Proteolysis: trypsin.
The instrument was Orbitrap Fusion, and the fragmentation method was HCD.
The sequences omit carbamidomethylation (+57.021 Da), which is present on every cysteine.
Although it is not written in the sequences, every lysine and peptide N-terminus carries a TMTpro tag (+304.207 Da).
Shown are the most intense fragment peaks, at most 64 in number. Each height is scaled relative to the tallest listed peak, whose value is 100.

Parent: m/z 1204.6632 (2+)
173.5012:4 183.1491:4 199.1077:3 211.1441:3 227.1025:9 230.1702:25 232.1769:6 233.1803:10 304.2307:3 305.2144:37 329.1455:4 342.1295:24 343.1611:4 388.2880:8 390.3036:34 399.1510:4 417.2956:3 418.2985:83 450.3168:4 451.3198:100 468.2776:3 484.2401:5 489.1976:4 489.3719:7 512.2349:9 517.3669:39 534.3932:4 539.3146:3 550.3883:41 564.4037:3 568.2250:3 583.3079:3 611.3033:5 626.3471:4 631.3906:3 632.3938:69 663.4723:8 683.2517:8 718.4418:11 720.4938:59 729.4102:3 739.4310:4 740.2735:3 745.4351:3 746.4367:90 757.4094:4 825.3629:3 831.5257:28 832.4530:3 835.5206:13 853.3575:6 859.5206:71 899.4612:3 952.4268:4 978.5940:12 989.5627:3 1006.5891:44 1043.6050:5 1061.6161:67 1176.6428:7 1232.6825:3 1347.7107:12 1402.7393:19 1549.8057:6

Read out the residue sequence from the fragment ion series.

With m/z 1204.6632 and charge 2+, the precursor has a neutral mass of 2407.312 Da.

y ions: C-terminus first, starting mass water plus a proton (19.018):
y1 451.3198: +432.3020 = K(+304.21)
y2 550.3883: +99.0685 = V
y3 663.4723: +113.0840 = L/I
y4 720.4938: +57.0215 = G
y5 835.5206: +115.0268 = D
y7 1061.6161: +226.0955 = a gap that could be E + P
y8 1176.6428: +115.0267 = D
y10 1402.7393: +226.0965 = a gap that could be E + P
y11 1549.8057: +147.0664 = F
Spacing between the final y ion and MH+: 858.51 = a stretch of undetermined residues

Series: b; read from: N-terminus; start: a proton (1.007):
b1 418.2985: +417.2912 = L/I with the terminal +304.21
b2 517.3669: +99.0684 = V
b3 632.3938: +115.0269 = D
b4 746.4367: +114.0429 = N
b5 859.5206: +113.0839 = L/I
b6 1006.5891: +147.0685 = F
b8 1232.6825: +226.0934 = a gap that could be E + P
b9 1347.7107: +115.0282 = D

These singly charged ions give only part of the sequence: LVDNLF(226.0934 Da)D(226.0955 Da)DGLVK. L = Leu or Ile.

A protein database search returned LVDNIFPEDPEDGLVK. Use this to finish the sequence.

226.0934 Da is PE, whose residues add up to 226.095.
226.0955 Da is PE, whose residues add up to 226.095.
Peptide mass: 2407.313 Da (calculated).

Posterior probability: 99%
Peak identities:
m/z 451.32: y_1 +K
m/z 550.39: y_2 +V
m/z 663.47: y_3 +L
m/z 720.49: y_4 +G
m/z 835.52: y_5 +D
m/z 1061.62: y_7 +PE
m/z 1176.64: y_8 +D
m/z 1402.74: y_10 +PE
m/z 1549.81: y_11 +F
m/z 418.30: b_1 +L
m/z 517.37: b_2 +V
m/z 632.39: b_3 +D
m/z 746.44: b_4 +N
m/z 859.52: b_5 +I
m/z 1006.59: b_6 +F
m/z 1232.68: b_8 +PE
m/z 1347.71: b_9 +D
m/z 1043.61: y_7-H2O
m/z 729.41: b_4-NH3
m/z 989.56: b_6-NH3
m/z 390.30: a_1
m/z 489.37: a_2
m/z 718.44: a_4
m/z 831.53: a_5
m/z 978.59: a_6
m/z 199.11: internal-PE-CO
m/z 227.10: internal-PE
m/z 329.15: internal-VDN
m/z 342.13: internal-PED
m/z 343.16: internal-DNI
m/z 399.15: internal-PEDG
m/z 489.20: internal-FPED
m/z 512.23: internal-PEDGL
m/z 568.23: internal-PEDPE
m/z 611.30: internal-PEDGLV
m/z 683.25: internal-PEDPED
m/z 305.21: intact tag